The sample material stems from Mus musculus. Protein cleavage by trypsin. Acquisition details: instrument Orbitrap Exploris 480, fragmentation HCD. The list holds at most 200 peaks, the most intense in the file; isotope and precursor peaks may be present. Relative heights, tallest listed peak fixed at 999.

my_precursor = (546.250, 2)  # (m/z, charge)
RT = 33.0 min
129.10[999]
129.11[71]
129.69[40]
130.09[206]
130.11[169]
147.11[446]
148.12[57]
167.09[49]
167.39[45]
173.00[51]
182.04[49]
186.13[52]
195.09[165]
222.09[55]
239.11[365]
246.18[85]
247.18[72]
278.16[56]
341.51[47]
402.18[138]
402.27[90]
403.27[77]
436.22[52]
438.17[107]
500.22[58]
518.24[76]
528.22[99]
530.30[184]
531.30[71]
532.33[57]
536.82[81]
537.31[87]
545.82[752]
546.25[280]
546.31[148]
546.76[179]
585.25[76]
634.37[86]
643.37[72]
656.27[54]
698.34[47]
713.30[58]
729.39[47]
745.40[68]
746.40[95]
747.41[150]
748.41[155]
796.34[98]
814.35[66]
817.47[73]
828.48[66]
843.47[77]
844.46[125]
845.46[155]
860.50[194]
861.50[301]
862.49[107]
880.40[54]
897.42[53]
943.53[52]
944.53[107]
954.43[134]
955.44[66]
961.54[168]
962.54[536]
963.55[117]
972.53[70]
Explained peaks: y1-H2O 129.10; y1-NH3 130.09; y1 147.11; y1 13C 148.12; a2 167.09; b2 195.09; y2 278.16; y4 436.22; b4 438.17; precursor++ 546.25; b5 585.25; b6 656.27; b7 713.30; b8-H2O 796.34; b8 814.35; y8-NH3 880.40; y8 897.42; y9 954.43; y9 13C 955.44
Candidate peptides: {"HGQDFAGTMK": "near certain, 99%"}
Chemical formula: C46H70N14O15S
Share of listed intensity explained: 34%
Order not fixed by the main ion series: Q3-D4